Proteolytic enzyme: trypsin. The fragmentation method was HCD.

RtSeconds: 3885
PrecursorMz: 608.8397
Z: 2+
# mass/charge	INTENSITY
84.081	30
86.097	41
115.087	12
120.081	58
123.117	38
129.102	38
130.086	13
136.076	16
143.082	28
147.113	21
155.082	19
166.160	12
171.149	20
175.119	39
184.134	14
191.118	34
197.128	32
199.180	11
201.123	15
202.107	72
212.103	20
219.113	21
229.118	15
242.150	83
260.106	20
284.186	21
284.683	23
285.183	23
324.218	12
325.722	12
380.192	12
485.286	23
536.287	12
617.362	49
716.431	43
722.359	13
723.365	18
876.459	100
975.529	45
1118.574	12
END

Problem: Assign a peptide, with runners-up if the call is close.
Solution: AAVVC(+57.02)VTLLDR
Certainty: very high, 99%

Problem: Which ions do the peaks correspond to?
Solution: 876.459 (y7) | 242.150 (b3) | 617.362 (y5) | 975.529 (y8) | 716.431 (y6) | 86.097 (imm L/I) | 175.119 (y1) | 143.082 (b2) | 115.087 (a2)

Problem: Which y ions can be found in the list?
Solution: y1, y5, y6, y7 and y8.

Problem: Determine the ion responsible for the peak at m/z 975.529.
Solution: The peak at m/z 975.529 is y8: the last 8 residues (VCVTLLDR), charge 1+.